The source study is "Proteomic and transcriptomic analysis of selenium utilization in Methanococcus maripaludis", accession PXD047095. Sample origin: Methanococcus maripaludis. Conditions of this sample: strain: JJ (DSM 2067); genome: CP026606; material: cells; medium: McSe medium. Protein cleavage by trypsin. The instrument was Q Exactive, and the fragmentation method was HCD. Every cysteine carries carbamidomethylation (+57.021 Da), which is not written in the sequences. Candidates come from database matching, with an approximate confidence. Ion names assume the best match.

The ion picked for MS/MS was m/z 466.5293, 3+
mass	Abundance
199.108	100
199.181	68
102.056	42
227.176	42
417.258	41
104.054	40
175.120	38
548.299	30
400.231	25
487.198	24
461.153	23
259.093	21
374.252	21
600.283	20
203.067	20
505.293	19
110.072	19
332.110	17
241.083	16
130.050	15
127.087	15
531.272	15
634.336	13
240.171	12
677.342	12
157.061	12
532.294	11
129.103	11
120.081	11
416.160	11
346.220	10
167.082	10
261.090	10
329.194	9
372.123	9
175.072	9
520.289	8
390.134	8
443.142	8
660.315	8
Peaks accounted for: y1 +R = 175.12, y2 +K[+43.0058] = 346.22, y3 +A = 417.26, y4 +M = 548.30, y5 +E = 677.34, b2 +SD = 203.07, b3 +E = 332.11, b4 +E = 461.15, y2-17 = 329.19, y3-17 = 400.23, y4-17 = 531.27, y5-17 = 660.32, b4-18 = 443.14, a2 = 175.07, int. EEM-18 = 372.12, int. EEM = 390.13, immonium E = 102.06, immonium M = 104.05
Proposed sequence: SDEEMEEMAK[+43.0058]R
Est. probability: 90%
Modified residues: carbamylation on K10
Calculated mass: 1396.5599 Da
Error: +4.4 ppm
Cleavages seen: 8 of 10
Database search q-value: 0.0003
Order taken from the database: S1-D2, M5-E6